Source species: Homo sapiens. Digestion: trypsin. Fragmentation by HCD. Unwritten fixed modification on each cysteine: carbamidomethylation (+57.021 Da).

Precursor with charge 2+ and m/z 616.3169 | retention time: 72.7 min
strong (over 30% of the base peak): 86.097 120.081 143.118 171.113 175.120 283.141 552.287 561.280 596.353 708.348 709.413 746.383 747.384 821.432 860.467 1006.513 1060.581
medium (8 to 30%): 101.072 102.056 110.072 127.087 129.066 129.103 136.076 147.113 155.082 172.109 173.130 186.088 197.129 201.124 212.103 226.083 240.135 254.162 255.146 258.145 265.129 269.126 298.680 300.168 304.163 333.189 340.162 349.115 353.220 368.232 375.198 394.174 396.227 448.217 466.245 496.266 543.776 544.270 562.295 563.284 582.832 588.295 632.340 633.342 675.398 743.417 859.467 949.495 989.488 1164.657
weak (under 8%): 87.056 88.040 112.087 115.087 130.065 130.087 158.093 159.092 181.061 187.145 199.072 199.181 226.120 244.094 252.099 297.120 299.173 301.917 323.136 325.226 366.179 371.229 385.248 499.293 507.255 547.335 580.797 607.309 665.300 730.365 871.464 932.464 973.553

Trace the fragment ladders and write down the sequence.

The neutral mass is 1230.619 Da for the 2+ precursor at m/z 616.3169.

From a start of water plus a proton (19.018), the y ions read from the C-terminal end:
y1 175.120: +156.102 = R
y2 304.163: +129.043 = E
y3 375.198: +71.035 = A
y4 561.280: +186.082 = W
y5 708.348: +147.068 = F
y6 821.432: +113.084 = L/I
y7 949.495: +128.063 = Q
y8 1006.513: +57.018 = G
Step from the last y ion to MH+: 225.11 = a gap that may be P + Q (this step gives no order)

b series, N-terminal end first, starting from the mass of a proton (1.007):
b? 129.066: +128.059 = a gap that may be Q, or A + G (this step gives no order)
b? 226.120: +97.054 = P
b? 283.141: +57.021 = G

That gives [128.059]PGQLFWAER; these steps do not settle the rest. L stands for leucine or isoleucine, which have the same mass.

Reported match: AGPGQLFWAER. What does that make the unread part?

128.059 = AG (calculated 128.059)
The peptide's calculated mass is 1230.615 Da.

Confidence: firm, 99%
Assigned peaks: imm. L/I (86.097), y5 (708.348), y6 (821.432), b4 (283.141), imm. F (120.081), y4 (561.280), y8 (1006.513), y1 (175.120), y9^2 (552.287), internal GP (155.082), y3 (375.198), a2 (101.072), y7 (949.495), b5-NH3 (394.174), a4 (255.146), imm. E (102.056), internal GP-CO (127.087), y9-NH3^2 (543.776), internal GPG (212.103), internal GPGQ (340.162), y2 (304.163), internal PGQL (396.227), y8-NH3 (989.488), internal GQ (186.088), b2 (129.066), y7-H2O^2 (466.245), b4-H2O (265.129), internal GQL (299.173), imm. R-NH3 (112.087), imm. W (159.092), y1-NH3 (158.093), y10^2 (580.797), parent-H2O^2 (607.309), y7-NH3 (932.464), b3 (226.120), b6-NH3 (507.255)
Another precursor seems to contribute: AVSLINAIDTGR/2 at m/z 615.35, with b2 (171.113), b3 (258.145), y3 (333.189), b4 (371.229), y4 (448.217), y6 (632.340), y7 (746.383), y8 (859.467)